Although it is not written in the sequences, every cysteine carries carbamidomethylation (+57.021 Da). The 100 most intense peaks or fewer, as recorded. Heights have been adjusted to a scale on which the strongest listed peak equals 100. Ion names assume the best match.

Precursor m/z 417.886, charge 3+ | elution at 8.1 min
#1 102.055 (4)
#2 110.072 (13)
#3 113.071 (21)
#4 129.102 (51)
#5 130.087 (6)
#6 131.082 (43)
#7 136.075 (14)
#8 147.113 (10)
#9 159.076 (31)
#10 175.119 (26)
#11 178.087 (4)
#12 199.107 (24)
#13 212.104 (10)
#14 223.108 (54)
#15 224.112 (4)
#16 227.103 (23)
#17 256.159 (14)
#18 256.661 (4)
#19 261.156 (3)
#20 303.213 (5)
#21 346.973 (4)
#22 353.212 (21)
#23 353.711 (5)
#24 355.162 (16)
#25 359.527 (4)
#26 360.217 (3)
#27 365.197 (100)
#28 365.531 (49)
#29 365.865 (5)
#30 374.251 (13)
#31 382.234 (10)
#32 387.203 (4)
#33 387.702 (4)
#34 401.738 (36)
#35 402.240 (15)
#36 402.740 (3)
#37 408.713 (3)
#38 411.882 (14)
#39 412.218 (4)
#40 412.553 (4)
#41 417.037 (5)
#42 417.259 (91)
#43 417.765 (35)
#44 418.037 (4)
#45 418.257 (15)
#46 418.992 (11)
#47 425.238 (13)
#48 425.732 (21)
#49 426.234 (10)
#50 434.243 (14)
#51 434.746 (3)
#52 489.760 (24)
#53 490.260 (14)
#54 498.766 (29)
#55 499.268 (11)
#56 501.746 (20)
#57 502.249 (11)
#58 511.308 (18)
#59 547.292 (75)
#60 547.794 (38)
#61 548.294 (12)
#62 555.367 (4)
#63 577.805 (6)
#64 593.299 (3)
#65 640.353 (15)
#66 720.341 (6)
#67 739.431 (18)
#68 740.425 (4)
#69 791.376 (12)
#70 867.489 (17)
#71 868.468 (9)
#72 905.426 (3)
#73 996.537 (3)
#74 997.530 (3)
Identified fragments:
175.119 y1
303.213 y2
374.251 y3
511.308 y4
256.159 y4^2
640.353 y5
739.431 y6
867.489 y7
434.243 y7^2
996.537 y8
498.766 y8^2
547.292 y9^2
365.197 y9^3
159.076 b2
425.238 y7-H2O^2
425.732 y7-NH3^2
489.760 y8-H2O^2
131.082 a2
411.882 prec-H2O^3
199.107 int TP
227.103 int PE
355.162 int PEQ
102.055 imm(E)
110.072 imm(H)
256.661 y4^2 13C
365.531 y9^3 13C
365.865 y9^3 13C2
412.218 prec-H2O^3 13C
412.553 prec-H2O^3 13C2
426.234 y7-NH3^2 13C
434.746 y7^2 13C
490.260 y8-H2O^2 13C
499.268 y8^2 13C
547.794 y9^2 13C
548.294 y9^2 13C2
Best hit: GTPEQVEHAKR 0.99
Chemical formula: C52H86N18O18 | Monoisotopic mass: 1250.6367 Da | Cleavages seen: 9 of 10 | Stretches of unproven order: G1-T2

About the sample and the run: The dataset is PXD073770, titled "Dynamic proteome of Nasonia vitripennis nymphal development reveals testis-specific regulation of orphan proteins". Species: Nasonia vitripennis. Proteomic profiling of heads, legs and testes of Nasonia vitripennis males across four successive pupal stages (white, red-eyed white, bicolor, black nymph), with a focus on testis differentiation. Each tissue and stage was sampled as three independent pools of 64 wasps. The digest was prepared with trypsin. Acquired on Q Exactive HF.